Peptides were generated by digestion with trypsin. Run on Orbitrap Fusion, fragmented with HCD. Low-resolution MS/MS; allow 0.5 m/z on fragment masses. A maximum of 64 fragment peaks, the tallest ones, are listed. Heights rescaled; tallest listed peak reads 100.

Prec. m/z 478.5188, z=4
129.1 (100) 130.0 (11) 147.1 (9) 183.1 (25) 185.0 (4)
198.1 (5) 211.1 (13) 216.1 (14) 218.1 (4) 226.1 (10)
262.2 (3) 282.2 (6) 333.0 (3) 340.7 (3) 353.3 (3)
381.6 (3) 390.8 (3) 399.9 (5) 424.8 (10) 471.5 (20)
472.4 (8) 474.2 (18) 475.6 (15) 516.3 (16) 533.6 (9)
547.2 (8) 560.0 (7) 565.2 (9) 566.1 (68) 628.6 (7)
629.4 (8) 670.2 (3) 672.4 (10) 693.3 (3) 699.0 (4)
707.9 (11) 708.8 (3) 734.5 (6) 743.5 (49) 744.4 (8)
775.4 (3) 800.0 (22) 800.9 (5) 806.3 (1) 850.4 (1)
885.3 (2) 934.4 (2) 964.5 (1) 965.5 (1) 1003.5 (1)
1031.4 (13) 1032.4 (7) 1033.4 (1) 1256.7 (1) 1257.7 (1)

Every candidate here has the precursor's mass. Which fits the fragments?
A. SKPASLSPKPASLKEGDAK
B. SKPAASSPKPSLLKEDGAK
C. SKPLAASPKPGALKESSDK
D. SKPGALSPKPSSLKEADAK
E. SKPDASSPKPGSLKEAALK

C, peptide SKPLAASPKPGALKESSDK.

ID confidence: 99%
Labelled peaks:
129.1: y1-H2O+
147.1: y1+
198.1: b2-H2O+
216.1: b2+
262.2: y2+
474.2: precursor-H2O++++
516.3: y10++
533.6: y16+++
547.2: y5-H2O+
565.2: y5+
566.1: y17+++
672.4: y13++
693.3: y6+
699.0: y14-H2O++
707.9: y14++
743.5: y15++
800.0: y16++
934.4: y9+
1031.4: y10+
1032.4: y10+ iso1
1256.7: y12+